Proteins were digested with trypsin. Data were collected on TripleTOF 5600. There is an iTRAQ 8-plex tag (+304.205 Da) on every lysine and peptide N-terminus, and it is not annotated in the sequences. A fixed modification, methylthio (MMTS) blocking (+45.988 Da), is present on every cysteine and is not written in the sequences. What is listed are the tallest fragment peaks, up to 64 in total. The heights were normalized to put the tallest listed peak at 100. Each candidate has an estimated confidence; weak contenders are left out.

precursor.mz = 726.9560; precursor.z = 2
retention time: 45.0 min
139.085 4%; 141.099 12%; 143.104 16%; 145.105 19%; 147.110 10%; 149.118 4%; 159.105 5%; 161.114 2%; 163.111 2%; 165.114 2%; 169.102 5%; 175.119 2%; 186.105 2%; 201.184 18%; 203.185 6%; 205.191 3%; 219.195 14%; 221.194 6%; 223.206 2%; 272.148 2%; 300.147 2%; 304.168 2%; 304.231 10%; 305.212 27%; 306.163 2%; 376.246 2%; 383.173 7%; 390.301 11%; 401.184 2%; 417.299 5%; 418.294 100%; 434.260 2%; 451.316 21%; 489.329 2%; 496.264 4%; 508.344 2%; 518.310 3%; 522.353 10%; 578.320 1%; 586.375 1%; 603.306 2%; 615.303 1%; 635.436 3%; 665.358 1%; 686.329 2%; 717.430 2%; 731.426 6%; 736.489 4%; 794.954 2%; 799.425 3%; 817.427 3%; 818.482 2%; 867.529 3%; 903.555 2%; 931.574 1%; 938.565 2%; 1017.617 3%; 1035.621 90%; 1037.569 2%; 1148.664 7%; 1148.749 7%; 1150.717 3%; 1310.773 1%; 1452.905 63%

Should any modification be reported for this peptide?
None to report.

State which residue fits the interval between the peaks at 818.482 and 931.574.
Gap of 113.092 observed, consistent with residue mass 113.084 for leucine or isoleucine (L/I).

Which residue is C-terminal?
K, lysine.

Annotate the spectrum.
451.316 is y1 +K | 522.353 is y2 +A | 635.436 is y3 +I | 736.489 is y4 +T | 867.529 is y5 +M | 434.260 is y5^2 | 938.565 is y6 +A | 1035.621 is y7 +P | 518.310 is y7^2 | 418.294 is b1 +I | 717.430 is b4 +PAM | 818.482 is b5 +T | 931.574 is b6 +I | 1017.617 is y7-H2O | 390.301 is a1 | 1452.905 is precursor | 401.184 is internal PAMT | 305.212 is intact tag

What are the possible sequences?
IPAMTIAK 99%

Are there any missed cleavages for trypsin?
Zero missed sites.

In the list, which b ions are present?
b1, b4, b5 and b6.